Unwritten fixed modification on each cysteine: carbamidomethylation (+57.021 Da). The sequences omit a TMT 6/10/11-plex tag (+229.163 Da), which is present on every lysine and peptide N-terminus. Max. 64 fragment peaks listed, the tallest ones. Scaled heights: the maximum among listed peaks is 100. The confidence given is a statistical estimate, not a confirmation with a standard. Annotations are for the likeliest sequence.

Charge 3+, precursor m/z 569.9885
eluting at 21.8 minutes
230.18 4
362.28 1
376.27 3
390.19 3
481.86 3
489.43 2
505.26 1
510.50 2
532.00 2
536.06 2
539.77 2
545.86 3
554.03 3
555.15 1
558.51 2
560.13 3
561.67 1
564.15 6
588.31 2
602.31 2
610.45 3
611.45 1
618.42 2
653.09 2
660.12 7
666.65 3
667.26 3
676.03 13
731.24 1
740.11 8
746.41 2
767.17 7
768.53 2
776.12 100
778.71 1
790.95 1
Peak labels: no ion series assigned
Sequences that fit: none found
Measured neutral mass: 1706.944 Da

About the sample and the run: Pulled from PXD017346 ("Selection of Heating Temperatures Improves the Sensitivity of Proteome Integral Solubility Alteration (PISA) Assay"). organism=Homo sapiens. The study evaluates how the choice of heating temperatures affects the sensitivity of the proteome integral solubility alteration (PISA) thermal shift assay. Human cell line lysate was treated with a ligand (here 10 mM NAD) or control, heated at selected temperatures (52 and 54 °C), and the soluble fractions were compared by TMT-based quantitative proteomics. Experimental condition: material: cell line lysate. Proteins were proteolysed with trypsin. Acquisition: CID on Orbitrap Fusion. Low-resolution MS/MS; allow 0.5 m/z on fragment masses.